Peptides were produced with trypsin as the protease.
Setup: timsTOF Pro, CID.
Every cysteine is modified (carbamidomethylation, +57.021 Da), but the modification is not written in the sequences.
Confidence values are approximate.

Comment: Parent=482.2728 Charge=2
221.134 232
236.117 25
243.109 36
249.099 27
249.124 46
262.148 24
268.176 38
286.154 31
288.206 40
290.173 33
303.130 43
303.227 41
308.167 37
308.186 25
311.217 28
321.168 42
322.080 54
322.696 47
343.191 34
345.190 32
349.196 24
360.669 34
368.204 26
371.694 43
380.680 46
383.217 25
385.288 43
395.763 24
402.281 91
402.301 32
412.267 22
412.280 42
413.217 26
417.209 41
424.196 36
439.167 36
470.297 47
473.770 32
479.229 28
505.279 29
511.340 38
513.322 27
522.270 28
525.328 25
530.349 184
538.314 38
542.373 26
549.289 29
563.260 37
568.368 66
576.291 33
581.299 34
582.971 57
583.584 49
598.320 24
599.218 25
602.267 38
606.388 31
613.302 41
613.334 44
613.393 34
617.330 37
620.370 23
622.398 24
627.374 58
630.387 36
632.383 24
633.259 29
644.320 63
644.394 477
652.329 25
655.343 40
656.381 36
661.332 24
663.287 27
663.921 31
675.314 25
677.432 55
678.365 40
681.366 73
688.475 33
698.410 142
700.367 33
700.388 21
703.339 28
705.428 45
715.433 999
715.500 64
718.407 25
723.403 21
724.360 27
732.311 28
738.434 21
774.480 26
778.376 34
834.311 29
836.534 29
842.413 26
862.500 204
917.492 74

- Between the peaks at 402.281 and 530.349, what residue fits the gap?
  The residue matching the gap of 128.068 is glutamine (Q), residue mass 128.059.

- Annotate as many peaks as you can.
  221.134 → a2+
249.124 → b2+
322.696 → y5++
402.281 → y3+
413.217 → internal ANQV
473.770 → parent-NH3++
513.322 → y4-NH3+
530.349 → y4+
627.374 → y5-NH3+
644.320 → b6-NH3+
644.394 → y5+
661.332 → b6+
698.410 → y6-NH3+
715.433 → y6+
862.500 → y7+

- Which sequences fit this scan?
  {"TFANQVKR": "99%"}

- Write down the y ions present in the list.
  y3, y4, y5, y6 and y7.

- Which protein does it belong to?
  V-type proton ATPase subunit a1 (VHA-a1, Q8RWZ7), residues 59 to 66 (not unique: other genes encoding it, 3).

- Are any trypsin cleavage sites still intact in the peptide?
  1, located after K7.

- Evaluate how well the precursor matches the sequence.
  Calculation gives m/z 482.2722, hence an error of +1.3 ppm.